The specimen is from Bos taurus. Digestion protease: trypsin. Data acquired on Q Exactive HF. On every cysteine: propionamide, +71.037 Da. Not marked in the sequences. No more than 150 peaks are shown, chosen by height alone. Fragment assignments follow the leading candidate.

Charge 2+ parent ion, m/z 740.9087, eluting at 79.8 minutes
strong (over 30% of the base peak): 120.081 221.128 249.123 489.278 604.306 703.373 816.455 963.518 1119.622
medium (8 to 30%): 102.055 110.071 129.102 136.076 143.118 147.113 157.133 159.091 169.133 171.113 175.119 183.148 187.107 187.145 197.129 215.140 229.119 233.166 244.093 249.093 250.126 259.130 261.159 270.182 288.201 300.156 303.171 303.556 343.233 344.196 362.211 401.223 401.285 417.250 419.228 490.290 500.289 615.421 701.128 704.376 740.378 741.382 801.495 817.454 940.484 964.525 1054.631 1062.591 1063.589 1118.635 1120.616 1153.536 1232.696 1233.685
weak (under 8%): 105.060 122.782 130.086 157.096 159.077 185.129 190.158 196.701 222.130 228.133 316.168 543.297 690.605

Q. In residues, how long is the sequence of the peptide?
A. 14 residues in total.

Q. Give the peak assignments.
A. y1 at 175.119; y5 at 489.278; y6 at 604.306; y7 at 703.373; y8 at 816.455; y9 at 963.518; y10 at 1062.591; y11 at 1119.622; y12 at 1232.696; b2 at 249.123; b3 at 362.211; b4 at 419.228; b3-H2O at 344.196; b4-H2O at 401.223; b5-H2O at 500.289; a2 at 221.128; GV-CO internal at 129.102; IG-CO internal at 143.118; GV internal at 157.096; TG internal at 159.077; IG internal at 171.113; FI-CO internal at 233.166; FI internal at 261.159; IGV internal at 270.182; FIGV internal at 417.250; imm(F) at 120.081; a2 isotope at 222.130; b2 isotope at 250.126; y7 isotope at 704.376; y8 isotope at 817.454; y9 isotope at 964.525; y10 isotope at 1063.589; y11 isotope at 1120.616

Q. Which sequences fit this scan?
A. TFIGVFLVDGVTGR, 99%

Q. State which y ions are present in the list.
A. y1, y5, y6, y7, y8, y9, y10, y11 and y12.